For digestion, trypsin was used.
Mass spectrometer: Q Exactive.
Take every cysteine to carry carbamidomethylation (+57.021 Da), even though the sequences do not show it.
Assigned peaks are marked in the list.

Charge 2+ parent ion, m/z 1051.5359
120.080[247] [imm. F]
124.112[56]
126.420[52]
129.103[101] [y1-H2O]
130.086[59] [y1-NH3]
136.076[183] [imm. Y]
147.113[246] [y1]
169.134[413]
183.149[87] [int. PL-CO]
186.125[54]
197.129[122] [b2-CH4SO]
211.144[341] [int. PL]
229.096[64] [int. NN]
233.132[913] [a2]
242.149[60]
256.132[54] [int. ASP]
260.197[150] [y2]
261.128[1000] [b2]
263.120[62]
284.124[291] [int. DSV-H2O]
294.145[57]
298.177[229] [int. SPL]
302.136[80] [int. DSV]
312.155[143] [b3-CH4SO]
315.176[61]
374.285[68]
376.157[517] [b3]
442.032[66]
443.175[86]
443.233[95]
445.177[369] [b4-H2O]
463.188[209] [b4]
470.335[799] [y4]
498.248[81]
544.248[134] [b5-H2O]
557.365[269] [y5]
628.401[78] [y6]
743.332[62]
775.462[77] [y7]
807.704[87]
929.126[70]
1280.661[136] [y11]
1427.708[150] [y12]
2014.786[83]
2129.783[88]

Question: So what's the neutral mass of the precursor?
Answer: 2101.057 Da, which is the difference m/z − 1.00728 multiplied by 2.

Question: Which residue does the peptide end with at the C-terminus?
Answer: Lysine (K).

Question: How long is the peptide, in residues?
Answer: Peptide length = 18 residues.

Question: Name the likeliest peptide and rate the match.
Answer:
1. M(ox)LDSVIFNNNYFASPLIK: 99%

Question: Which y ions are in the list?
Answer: y1, y2, y4, y5, y6, y7, y11 and y12.